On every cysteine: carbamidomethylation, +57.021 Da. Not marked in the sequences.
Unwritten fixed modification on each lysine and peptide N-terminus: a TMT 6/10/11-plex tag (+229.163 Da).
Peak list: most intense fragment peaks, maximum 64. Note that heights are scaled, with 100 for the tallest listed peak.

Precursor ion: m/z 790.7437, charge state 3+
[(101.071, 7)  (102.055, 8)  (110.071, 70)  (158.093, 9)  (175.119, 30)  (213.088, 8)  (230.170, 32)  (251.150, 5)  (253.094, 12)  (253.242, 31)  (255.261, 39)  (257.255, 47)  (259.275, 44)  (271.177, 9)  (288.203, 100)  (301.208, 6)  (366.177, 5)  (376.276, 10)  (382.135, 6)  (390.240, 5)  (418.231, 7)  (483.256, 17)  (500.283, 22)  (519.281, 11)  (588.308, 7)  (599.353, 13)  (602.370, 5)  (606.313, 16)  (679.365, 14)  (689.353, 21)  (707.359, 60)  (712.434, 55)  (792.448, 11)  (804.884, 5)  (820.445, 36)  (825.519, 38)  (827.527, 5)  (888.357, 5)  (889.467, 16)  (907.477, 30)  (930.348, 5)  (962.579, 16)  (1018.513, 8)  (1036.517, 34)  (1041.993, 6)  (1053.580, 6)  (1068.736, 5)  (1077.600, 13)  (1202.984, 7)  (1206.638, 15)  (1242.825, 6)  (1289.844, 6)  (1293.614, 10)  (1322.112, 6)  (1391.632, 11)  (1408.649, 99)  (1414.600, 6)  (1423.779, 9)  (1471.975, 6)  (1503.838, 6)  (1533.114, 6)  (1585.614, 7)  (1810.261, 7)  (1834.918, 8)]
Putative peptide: GMTSTLSEQEDHILVPDLR (99%)
Modifications: only the fixed ones
Elemental formula: C98[13C]4H169N26[15N]O35S
Error: -0.3 ppm
Intensity explained: 75%
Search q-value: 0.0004
Species: Mytilus galloprovincialis
Precursor neutral mass: 2369.209 Da
Order taken from the database: G1-M2, P16-D17
Peak annotations: 288.203 (y2), 1408.649 (b11), 110.071 (Imm-H), 707.359 (b5), 712.434 (y6), 825.519 (y7), 820.445 (b6), 1036.517 (b8), 230.170 (whole tag), 907.477 (b7), 175.119 (y1), 500.283 (y4), 689.353 (b5-H2O), 483.256 (y4-NH3), 962.579 (y8), 889.467 (b7-H2O), 606.313 (b4), 1206.638 (y10), 679.365 (a5), 1077.600 (y9), 599.353 (y5), 253.094 (internal DH), 1391.632 (b11-NH3), 519.281 (b3), 792.448 (a6), 1293.614 (b10), 271.177 (y2-NH3), 158.093 (y1-NH3), 213.088 (internal PD), 102.055 (Imm-E), 1018.513 (b8-H2O), 1834.918 (y16-NH3), 101.071 (Imm-Q), 418.231 (b2), 382.135 (internal EDH), 366.177 (internal DHI), 251.150 (internal HI), 390.240 (a2)

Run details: Origin (species): Mytilus galloprovincialis. Sample conditions: run type: fraction series; material: gills; mixed conditions: control, solvent control (acetone) and TDCPP 10 µg/L at 7 and 28 days; extract: high pH reversed-phase peptide fraction; fraction: fraction 5. Protease: trypsin. Mass spectrometer used: LTQ Orbitrap Elite.